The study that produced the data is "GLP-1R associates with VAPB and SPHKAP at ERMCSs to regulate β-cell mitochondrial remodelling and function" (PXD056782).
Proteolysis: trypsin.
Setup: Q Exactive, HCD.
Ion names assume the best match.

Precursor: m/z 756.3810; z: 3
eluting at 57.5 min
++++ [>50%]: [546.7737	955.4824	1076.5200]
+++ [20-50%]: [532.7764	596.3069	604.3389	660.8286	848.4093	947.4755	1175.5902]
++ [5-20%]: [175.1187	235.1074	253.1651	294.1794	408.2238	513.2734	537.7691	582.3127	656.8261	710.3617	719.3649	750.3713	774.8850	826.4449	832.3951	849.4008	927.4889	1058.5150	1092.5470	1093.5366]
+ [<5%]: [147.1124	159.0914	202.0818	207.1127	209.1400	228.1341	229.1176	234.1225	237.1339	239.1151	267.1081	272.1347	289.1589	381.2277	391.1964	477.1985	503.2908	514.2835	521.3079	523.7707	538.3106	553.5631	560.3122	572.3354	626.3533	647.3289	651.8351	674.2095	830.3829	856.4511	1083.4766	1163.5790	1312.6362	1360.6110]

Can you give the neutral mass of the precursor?
2266.121 Da, where the mass equals 3 times (m/z − 1.00728).

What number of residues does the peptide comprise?
19 residues.

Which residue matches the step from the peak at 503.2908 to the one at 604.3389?
The gap amounts to 101.0481; the matching residue is threonine (T) at residue mass 101.0477.

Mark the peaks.
175.1187 → y1
209.1400 → internal HV-CO
228.1341 → internal LN
229.1176 → internal DL
237.1339 → internal HV
239.1151 → internal EH-CO
253.1651 → b2-NH3
267.1081 → internal EH
272.1347 → y2-NH3
289.1589 → y2
381.2277 → b3-NH3
503.2908 → y4
513.2734 → b4
537.7691 → b9-H2O^2
546.7737 → b9^2
596.3069 → b10^2
604.3389 → y5
626.3533 → b5
656.8261 → y11^2
660.8286 → b11^2
710.3617 → b12^2
719.3649 → y6
750.3713 → parent-H2O^3
774.8850 → b13^2
826.4449 → b7
832.3951 → b14^2
848.4093 → y7
927.4889 → a8
947.4755 → y8
955.4824 → b8
1058.5150 → y9-H2O
1076.5200 → y9
1092.5470 → b9
1175.5902 → y10
1312.6362 → y11

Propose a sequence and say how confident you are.
LRQDLEAEHVEVEDTTLNR
Match confidence: very strong, 99%
Lower-ranked matches: n/a